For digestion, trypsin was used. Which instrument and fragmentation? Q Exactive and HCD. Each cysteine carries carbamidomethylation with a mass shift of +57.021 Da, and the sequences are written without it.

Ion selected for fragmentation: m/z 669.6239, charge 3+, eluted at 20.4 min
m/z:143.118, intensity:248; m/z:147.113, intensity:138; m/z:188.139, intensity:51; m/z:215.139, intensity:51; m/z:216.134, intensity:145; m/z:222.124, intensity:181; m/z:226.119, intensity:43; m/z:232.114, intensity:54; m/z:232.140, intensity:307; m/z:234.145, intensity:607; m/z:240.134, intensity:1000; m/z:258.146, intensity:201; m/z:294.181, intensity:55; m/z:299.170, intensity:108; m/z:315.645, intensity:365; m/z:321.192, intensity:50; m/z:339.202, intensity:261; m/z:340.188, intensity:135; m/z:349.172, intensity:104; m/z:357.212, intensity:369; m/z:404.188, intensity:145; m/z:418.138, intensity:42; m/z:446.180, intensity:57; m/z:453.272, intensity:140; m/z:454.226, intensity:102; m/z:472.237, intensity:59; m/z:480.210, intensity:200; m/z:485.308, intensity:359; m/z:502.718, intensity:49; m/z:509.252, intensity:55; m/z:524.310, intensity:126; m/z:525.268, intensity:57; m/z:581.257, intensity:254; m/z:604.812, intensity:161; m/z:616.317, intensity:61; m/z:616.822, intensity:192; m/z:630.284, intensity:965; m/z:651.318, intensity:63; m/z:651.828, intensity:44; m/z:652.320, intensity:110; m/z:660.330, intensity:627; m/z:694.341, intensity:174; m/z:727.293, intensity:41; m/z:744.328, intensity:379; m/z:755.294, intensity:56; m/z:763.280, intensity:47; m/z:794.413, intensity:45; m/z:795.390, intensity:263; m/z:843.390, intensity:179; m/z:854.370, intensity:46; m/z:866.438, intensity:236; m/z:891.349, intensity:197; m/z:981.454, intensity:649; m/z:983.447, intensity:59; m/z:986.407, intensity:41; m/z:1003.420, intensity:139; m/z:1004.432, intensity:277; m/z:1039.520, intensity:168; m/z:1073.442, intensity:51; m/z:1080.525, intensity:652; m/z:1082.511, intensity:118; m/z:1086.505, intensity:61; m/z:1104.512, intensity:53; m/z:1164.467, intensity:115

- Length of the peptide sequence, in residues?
  Residues: 17.

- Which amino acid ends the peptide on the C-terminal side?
  Arginine, written R.

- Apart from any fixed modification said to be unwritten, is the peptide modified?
  No.

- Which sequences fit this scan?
  SKEECEQICVNPEGDGR
Confidence: near certain

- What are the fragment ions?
  232.140: y2 +GR
404.188: y4 +GD
630.284: y6 +PE
315.645: y6(2+)
744.328: y7 +N
843.390: y8 +V
1003.420: y9 +C
216.134: b2 +SK
763.280: b6
891.349: b7 +Q
446.180: b7(2+)
1004.432: b8 +I
502.718: b8(2+)
1164.467: b9 +C
727.293: y7-NH3
986.407: b8-H2O
188.139: a2
418.138: internal-CEQ
Probably mixed in: EKVDATLTMDSK/2 at m/z 669.33, with y1 147.113, y2 234.145, b2 258.146, y3 349.172, b3 357.212, b4 472.237, y4 480.210, y5 581.257, y6 694.341, y7 795.390, y9 981.454, y10 1080.525